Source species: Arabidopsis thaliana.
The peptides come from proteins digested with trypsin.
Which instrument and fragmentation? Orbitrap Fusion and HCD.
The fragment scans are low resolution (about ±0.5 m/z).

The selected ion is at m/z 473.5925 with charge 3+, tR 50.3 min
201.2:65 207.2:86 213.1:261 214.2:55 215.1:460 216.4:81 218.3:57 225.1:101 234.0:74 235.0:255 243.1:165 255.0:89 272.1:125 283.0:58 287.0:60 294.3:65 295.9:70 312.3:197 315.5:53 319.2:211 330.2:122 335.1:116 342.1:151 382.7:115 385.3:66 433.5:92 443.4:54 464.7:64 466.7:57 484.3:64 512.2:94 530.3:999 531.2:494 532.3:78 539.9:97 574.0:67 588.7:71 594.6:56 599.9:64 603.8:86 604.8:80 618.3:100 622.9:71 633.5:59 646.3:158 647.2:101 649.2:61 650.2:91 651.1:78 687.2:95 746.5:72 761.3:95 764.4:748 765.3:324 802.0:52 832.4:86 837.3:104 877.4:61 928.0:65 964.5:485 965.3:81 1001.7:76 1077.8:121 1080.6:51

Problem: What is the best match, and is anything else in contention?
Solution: VIELSLPHPNGDK
Estimated confidence: high, 99%

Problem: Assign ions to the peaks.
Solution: 530.3 = y5; 764.4 = y7; 964.5 = y9; 765.3 = y7 iso1; 213.1 = b2; 319.2 = y3; 342.1 = b3; 1077.8 = y10; 382.7 = y7^2; 512.2 = y5-18; 650.2 = y6-17; 603.8 = y11^2; 877.4 = y8

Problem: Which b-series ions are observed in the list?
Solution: b2 and b3.

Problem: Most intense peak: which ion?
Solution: The signal at m/z 530.3 corresponds to y5, namely the last 5 residues (PNGDK), charge 1+.

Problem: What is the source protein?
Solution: Linoleate 9S-lipoxygenase 1 (LOX1, Q06327), residues 468 to 480; the same sequence is also encoded elsewhere (other genes: 2).

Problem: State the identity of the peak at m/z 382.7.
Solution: The peak at m/z 382.7 belongs to y7^2, i.e. the last 7 residues (PHPNGDK), charge 2+.